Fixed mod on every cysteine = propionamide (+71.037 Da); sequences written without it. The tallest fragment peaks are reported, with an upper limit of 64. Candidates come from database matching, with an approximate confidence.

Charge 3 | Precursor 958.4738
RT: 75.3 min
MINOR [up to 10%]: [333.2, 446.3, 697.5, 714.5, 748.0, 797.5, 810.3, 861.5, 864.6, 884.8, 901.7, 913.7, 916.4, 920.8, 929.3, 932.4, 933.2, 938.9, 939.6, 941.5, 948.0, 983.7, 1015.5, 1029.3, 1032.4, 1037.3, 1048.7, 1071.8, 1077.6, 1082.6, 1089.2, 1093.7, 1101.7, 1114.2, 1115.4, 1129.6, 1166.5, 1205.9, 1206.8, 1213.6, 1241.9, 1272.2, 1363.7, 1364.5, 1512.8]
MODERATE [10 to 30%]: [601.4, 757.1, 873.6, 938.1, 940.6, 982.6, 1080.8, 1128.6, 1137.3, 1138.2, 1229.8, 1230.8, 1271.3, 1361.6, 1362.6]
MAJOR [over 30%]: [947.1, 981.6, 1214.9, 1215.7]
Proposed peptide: FGQLPEEMKWDPWTFPGLIPLEDK
Confidence in the match: 99%
Modifications: none; Molecular formula: C137H197N29O37S; Theoretical neutral mass: 2872.4146 Da; Share of listed intensity explained: 65%; Bonds covered: 11 of 23; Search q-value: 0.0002; Neutral mass: 2872.400 Da
Assignments: 601.4 y5; 714.5 y6; 981.6 y9; 1128.6 y10; 1229.8 y11; 1512.8 y13; 757.1 y13++; 1037.3 y17++; 1101.7 y18++; 1214.9 y20++; 1271.3 y21++; 333.2 b3; 446.3 b4; 932.4 b8; 1361.6 b11; 873.6 b14++; 947.1 b15++; 1080.8 b18++; 1137.3 b19++; 697.5 y6-NH3; 748.0 y13-H2O++; 864.6 b14-H2O++; 938.1 b15-H2O++; 982.6 y9 iso1; 1129.6 y10 iso1; 1230.8 y11 iso1; 1362.6 b11 iso1

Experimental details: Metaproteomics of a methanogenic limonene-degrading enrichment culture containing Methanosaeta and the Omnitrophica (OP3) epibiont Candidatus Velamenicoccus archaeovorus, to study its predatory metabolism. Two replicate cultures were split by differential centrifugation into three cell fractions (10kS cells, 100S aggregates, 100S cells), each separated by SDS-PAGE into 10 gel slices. The sample: run type: fraction series; organism: Methanosaeta and Candidatus Velamenicoccus archaeovorus (enrichment culture); material: cells; medium: methanogenic medium with limonene as carbon source; extract: 10 000 S pellet (10kS cells); fraction: gel slice 04. Digestion: trypsin. For these measurements the instrument was LTQ Orbitrap Velos and fragmentation was done by CID. Fragment masses are of low resolution, good to about 0.5 m/z.